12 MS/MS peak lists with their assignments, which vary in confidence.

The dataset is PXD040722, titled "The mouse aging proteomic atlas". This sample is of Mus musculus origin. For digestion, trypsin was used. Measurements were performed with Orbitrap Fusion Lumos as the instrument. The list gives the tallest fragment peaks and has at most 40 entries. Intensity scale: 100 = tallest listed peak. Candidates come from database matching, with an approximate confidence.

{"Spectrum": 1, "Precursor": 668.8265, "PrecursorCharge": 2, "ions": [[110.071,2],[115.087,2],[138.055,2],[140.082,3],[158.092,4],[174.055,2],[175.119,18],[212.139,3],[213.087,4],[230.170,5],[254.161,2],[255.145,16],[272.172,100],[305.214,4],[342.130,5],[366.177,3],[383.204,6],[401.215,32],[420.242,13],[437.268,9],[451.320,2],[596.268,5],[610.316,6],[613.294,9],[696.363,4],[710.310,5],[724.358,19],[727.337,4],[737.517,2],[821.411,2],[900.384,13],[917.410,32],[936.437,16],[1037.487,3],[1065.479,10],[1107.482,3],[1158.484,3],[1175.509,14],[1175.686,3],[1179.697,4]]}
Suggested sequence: [TMTpro]-DW[Trp->Kynurenin]NPDEPR (prob. 90%)
Bond coverage: 7 of 7; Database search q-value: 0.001
Fragment assignments: y2 (272.172) | y7 (917.410) | y3 (401.215) | b3 (724.358) | y1 (175.119) | y2-NH3 (255.145) | b5 (936.437) | y7-NH3 (900.384) | b1 (420.242) | b6 (1065.479) | y5 (613.294) | y3-H2O (383.204) | b2 (610.316) | y5-NH3 (596.268) | internal PDE (342.130) | y6-NH3 (710.310) | a3 (696.363) | internal PD (213.087) | intact tag (305.214) | y1-NH3 (158.092) | y6 (727.337) | a6 (1037.487) | y2-H2O (254.161) | b4 (821.411)

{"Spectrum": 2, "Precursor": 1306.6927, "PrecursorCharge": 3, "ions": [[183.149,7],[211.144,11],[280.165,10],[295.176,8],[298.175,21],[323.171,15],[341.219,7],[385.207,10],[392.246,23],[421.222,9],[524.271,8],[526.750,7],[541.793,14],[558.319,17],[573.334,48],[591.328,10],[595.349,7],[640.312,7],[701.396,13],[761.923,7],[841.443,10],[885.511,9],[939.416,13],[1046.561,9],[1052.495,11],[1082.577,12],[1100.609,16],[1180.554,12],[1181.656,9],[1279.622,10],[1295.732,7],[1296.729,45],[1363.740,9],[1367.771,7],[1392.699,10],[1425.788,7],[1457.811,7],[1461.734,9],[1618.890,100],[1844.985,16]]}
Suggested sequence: [TMTpro]-SPS[Phospho]PGELQVLSPLSPLSPEPPGAPVSQALQPTSLR (prob. 85%)
Bond coverage: 14 of 34; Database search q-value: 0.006
Fragment assignments: y16 (1618.890) | y5 (573.334) | y12 (1296.729) | b1 (392.246) | internal LSP (298.175) | b3-H3PO4 (558.319) | y18 (1844.985) | y10 (1100.609) | internal PPGA (323.171) | y10-H2O^2 (541.793) | y6 (701.396) | b6 (939.416) | b8 (1180.554) | b8-H3PO4 (1082.577) | internal PL (211.144) | b7 (1052.495) | internal SPLS (385.207) | b9 (1279.622) | b10 (1392.699) | y11-H2O^2 (591.328) | internal LSP-H2O (280.165) | b6-H3PO4 (841.443) | b9-H3PO4 (1181.656) | b11-H2O (1461.734) | y8 (885.511) | internal PLSPE (524.271) | internal LQV (341.219) | y13 (1367.771) | internal PL-CO (183.149)

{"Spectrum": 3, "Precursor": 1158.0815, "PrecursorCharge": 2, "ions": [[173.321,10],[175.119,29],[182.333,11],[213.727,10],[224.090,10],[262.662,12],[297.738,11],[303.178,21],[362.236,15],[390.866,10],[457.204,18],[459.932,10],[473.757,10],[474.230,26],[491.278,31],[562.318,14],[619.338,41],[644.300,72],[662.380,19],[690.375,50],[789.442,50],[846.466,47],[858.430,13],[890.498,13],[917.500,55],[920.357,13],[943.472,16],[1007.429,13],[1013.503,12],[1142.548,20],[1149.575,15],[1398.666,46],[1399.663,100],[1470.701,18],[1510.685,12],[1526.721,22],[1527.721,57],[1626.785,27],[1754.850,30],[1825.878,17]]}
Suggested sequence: [TMTpro]-GEAGAVGAP[Oxidation]GSAGASGPGGLP[Oxidation]GER (prob. 30%)
Fragment assignments: b8 (917.500) | b5 (690.375) | b6 (789.442) | b7 (846.466) | y16 (1398.666) | b4 (619.338) | b2 (491.278) | y1 (175.119) | y4 (474.230) | y18 (1526.721) | a5 (662.380) | y4-NH3 (457.204) | precursor-NH3^2 (1149.575) | b1 (362.236) | b3 (562.318) | y11 (1013.503)

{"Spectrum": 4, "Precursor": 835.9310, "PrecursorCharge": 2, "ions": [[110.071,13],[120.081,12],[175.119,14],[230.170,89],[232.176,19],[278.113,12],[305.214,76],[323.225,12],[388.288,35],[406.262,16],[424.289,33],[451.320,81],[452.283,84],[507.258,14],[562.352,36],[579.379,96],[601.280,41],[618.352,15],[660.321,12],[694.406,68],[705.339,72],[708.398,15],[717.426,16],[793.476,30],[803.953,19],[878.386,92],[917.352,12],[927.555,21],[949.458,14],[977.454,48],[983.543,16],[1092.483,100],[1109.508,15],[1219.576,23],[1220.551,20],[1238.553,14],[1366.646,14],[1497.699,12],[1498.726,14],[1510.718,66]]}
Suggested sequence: [+304.2071]-FC[+45.9877]SW[+3.9949]VDQK[+304.2071] (prob. 40%)
Fragment assignments: b6 (1092.483) | y2 (579.379) | b4 (878.386) | b1 (452.283) | y1 (451.320) | intact tag (305.214) | y3 (694.406) | b5 (977.454) | b2 (601.280) | y2-NH3 (562.352) | a1 (424.289) | y4 (793.476) | y7 (1219.576) | b7 (1220.551) | y5 (983.543) | a5 (949.458) | imm F (120.081) | a3 (660.321) | internal SW[+3.9949] (278.113)

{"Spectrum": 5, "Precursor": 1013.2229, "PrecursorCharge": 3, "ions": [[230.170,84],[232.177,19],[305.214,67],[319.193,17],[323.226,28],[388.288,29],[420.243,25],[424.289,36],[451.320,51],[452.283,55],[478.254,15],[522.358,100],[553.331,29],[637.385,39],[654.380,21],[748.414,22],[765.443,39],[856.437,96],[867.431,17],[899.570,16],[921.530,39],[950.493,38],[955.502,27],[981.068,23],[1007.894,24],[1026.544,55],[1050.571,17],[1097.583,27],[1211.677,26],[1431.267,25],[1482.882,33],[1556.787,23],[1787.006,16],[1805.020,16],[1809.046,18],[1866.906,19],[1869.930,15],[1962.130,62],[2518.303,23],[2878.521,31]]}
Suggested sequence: [TMTpro]-FTTSDVAAIETDK[TMTpro]EGVQN[Deamidated]AK[TMTpro] (prob. 99%)
Bond coverage: 14 of 19; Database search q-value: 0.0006
Fragment assignments: y2 (522.358) | b5 (856.437) | intact tag (305.214) | b1 (452.283) | b7 (1026.544) | y1 (451.320) | y4 (765.443) | y3 (637.385) | y6 (921.530) | a1 (424.289) | y8 (1482.882) | b2 (553.331) | b6 (955.502) | b8 (1097.583) | y4-NH3 (748.414) | b3 (654.380) | y7 (1050.571) | y3^2 (319.193)

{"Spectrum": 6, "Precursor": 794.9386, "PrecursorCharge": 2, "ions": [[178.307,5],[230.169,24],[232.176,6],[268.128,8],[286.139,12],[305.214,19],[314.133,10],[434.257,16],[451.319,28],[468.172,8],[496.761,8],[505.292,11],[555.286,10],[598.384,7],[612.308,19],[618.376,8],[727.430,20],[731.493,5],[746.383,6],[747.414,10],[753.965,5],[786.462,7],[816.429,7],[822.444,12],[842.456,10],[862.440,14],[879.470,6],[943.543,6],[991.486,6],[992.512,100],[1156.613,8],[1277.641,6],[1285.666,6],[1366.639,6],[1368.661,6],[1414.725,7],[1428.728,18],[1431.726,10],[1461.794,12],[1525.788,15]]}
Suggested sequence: [TMTpro]-EALEN[Deamidated]EFK[TMTpro] (prob. 99%)
Bond coverage: 7 of 7; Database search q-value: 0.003
Fragment assignments: y1 (451.319) | y3 (727.430) | intact tag (305.214) | b1 (434.257) | b5 (862.440) | b2 (505.292) | y4 (842.456) | b4 (747.414) | b3 (618.376) | y2 (598.384) | b6 (991.486)

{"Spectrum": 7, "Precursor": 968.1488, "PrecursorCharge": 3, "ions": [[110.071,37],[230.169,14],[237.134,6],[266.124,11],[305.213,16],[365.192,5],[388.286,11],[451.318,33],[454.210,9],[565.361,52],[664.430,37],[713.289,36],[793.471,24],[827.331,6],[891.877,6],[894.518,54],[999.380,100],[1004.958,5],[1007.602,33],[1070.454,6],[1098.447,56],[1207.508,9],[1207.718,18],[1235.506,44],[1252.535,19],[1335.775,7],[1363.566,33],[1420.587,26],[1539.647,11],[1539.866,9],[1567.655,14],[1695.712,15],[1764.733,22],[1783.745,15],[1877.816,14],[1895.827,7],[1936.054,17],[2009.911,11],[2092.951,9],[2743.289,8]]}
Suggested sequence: [+304.2071]-C[+45.9877]SGN[+0.9840]GGGDVHQGFQSLLTEVNK[+304.2071] (prob. 85%)
Fragment assignments: b8 (999.380) | b9 (1098.447) | y5 (894.518) | y2 (565.361) | b10 (1235.506) | imm H (110.071) | y3 (664.430) | b4 (713.289) | y6 (1007.602) | y1 (451.318) | b11 (1363.566) | b12 (1420.587) | y4 (793.471) | b15-H2O (1764.733) | y8 (1207.718) | intact tag (305.213) | b14 (1695.712) | b16-H2O (1877.816) | b13 (1567.655) | internal HQ (266.124) | y11 (1539.866) | a10 (1207.508) | b1 (454.210) | b16 (1895.827) | y9 (1335.775) | internal VH (237.134) | b15^2 (891.877) | a9 (1070.454) | b6 (827.331) | b17^2 (1004.958) | internal VHQ (365.192)

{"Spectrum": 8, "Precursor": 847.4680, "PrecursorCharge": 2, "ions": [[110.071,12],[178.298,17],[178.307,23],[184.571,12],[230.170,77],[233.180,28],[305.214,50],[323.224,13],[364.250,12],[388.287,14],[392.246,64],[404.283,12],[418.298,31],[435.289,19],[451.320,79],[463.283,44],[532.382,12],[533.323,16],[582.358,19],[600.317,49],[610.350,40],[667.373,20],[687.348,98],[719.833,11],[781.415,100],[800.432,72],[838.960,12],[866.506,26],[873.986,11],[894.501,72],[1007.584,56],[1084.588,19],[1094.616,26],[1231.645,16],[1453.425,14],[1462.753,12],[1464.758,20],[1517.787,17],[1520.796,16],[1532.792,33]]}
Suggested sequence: [+304.2071]-SAFGNILSC[+45.9877]K[+304.2071] (prob. 90%)
Fragment assignments: b5 (781.415) | y3 (687.348) | y1 (451.320) | y4 (800.432) | b6 (894.501) | b1 (392.246) | b7 (1007.584) | intact tag (305.214) | y2 (600.317) | b2 (463.283) | b3 (610.350) | b8 (1094.616) | a6 (866.506) | b4 (667.373) | a2 (435.289) | y7 (1084.588) | a3 (582.358) | y8 (1231.645) | precursor-NH3^2 (838.960) | a1 (364.250)

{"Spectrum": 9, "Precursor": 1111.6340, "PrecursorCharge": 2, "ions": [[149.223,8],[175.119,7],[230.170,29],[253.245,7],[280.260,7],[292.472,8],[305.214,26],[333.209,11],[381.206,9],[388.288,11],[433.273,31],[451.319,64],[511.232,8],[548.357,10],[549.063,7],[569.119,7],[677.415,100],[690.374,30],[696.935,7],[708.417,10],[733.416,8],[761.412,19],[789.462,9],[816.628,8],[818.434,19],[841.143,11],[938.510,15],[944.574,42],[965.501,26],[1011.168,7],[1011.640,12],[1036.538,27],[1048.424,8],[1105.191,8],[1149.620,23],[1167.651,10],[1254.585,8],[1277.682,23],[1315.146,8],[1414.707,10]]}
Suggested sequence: [TMTpro]-QQEAGFALQPGLPEK[TMTpro] with an M+1 precursor (prob. 99%)
Bond coverage: 10 of 14; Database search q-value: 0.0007
Fragment assignments: y3 (677.415) | y1 (451.319) | y6 (944.574) | b1 (433.273) | b3 (690.374) | b7 (1036.538) | intact tag (305.214) | b6 (965.501) | b9 (1277.682) | b8 (1149.620) | b4 (761.412) | b5 (818.434) | a4 (733.416)

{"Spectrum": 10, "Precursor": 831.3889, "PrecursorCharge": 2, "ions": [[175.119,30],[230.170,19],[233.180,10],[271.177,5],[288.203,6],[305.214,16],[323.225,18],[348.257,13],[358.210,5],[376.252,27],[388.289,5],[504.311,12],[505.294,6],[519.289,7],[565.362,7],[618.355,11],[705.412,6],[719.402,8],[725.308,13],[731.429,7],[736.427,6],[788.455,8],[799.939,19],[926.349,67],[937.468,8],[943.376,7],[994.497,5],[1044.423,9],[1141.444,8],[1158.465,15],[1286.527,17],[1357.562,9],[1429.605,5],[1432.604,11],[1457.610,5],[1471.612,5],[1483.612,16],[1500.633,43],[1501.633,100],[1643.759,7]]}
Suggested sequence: [+304.2071]-AQNTW[+31.9898]GC[+45.9877]GSSLR (prob. 40%)
Fragment assignments: y8-NH3 (926.349) | y1 (175.119) | b1 (376.252) | y11 (1286.527) | intact tag (305.214) | y10 (1158.465) | y7 (725.308) | a1 (348.257) | b2 (504.311) | b3 (618.355) | y9 (1044.423) | y10-NH3 (1141.444) | b5 (937.468) | b4 (719.402) | y5 (519.289) | y8 (943.376) | y2 (288.203) | y2-NH3 (271.177) | y3-NH3 (358.210) | b6 (994.497)

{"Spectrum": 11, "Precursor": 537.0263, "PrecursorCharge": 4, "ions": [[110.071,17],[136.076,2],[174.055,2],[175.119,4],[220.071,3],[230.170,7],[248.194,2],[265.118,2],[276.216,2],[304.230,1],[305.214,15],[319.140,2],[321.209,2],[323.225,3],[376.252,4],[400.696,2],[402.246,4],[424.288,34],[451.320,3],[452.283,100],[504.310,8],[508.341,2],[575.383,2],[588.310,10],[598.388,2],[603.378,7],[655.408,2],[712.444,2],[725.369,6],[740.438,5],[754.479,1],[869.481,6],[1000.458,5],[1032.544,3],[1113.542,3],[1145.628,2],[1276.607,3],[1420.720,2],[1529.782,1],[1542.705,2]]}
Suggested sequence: [TMTpro]-AQVHEYLGW[Dioxidation]HADNIR (prob. 90%)
Bond coverage: 11 of 14; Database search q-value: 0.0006
Fragment assignments: imm H (110.071) | intact tag (305.214) | y5 (588.310) | b2 (504.310) | b3 (603.378) | b5 (869.481) | y6 (725.369) | y8 (1000.458) | b4 (740.438) | y1 (175.119) | b1 (376.252) | y3 (402.246) | b6 (1032.544) | y9 (1113.542) | y10 (1276.607) | a4 (712.444) | a3 (575.383) | imm Y (136.076) | y12 (1542.705) | b9 (1420.720) | b7 (1145.628)

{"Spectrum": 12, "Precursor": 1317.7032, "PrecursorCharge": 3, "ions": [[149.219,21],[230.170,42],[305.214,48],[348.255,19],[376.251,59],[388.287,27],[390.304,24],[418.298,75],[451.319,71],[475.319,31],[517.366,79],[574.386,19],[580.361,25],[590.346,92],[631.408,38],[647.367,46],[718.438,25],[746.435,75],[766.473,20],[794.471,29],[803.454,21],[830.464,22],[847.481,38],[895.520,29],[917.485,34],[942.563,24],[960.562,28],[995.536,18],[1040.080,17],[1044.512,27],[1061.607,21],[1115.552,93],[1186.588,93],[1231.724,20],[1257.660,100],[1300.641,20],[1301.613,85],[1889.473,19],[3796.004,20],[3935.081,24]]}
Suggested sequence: [TMTpro]-AVDGVTLTGINQTGDQSGQNK[TMTpro]PGSVSSYEK[TMTpro] with an M+1 precursor (prob. 85%)
Bond coverage: 14 of 29; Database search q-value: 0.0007
Fragment assignments: y9 (1257.660) | b3 (590.346) | b5 (746.435) | y1 (451.319) | b1 (376.251) | intact tag (305.214) | b4 (647.367) | b6 (847.481) | y5 (917.485) | b2 (475.319) | b7 (960.562) | y2 (580.361) | a5 (718.438) | b7-H2O (942.563) | y4 (830.464) | b8 (1061.607) | b10 (1231.724) | a1 (348.255)